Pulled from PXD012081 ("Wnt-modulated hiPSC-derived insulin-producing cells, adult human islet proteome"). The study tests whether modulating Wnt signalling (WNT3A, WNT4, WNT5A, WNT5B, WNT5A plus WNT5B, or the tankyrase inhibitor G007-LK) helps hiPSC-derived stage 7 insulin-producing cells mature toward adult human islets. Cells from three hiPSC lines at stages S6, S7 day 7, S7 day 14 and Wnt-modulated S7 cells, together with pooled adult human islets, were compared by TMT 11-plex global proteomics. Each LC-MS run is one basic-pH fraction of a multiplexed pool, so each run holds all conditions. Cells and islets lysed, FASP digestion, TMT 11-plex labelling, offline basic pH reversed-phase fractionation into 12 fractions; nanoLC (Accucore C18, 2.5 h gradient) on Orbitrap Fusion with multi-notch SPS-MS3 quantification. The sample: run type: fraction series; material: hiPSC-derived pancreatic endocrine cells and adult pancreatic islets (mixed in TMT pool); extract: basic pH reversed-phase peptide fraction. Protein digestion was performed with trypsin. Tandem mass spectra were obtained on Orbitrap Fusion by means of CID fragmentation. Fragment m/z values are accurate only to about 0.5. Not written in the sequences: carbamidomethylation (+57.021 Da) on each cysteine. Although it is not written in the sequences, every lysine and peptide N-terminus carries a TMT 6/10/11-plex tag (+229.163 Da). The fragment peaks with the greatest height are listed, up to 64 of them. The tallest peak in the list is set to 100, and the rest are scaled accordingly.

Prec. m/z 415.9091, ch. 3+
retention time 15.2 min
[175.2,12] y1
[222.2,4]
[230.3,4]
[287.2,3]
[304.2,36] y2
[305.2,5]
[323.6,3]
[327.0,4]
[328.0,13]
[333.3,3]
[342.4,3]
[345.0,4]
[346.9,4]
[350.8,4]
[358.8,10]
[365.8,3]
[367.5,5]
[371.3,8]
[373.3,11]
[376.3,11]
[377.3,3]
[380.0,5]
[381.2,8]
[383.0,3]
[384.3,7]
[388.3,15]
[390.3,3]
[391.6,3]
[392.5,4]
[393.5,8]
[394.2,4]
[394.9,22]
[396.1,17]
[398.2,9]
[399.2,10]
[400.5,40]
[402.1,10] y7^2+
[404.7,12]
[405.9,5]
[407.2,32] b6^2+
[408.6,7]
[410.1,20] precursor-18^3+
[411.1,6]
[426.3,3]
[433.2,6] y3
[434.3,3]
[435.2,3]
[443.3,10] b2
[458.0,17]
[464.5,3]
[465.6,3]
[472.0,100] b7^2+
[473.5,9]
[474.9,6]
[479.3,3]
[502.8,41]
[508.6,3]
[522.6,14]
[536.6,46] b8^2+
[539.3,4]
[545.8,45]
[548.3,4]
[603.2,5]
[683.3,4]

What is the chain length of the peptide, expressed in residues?
Residue count: 9.

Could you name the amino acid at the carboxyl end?
R, arginine.

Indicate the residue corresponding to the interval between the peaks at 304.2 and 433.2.
The separation is 129.0, consistent with glutamate (E) at residue mass 129.0.

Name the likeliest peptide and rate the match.
GRLSGIEER
Reliability: 99%
Lower-ranked matches: n/a

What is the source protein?
Spectrin beta chain, non-erythrocytic 1 (SPTBN1, Q01082), residues 822 to 830.

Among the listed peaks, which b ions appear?
b2, b6, b7 and b8.

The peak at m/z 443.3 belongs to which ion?
m/z: 443.3 | Ion: b2 | Description: the first 2 residues (GR), charge 1+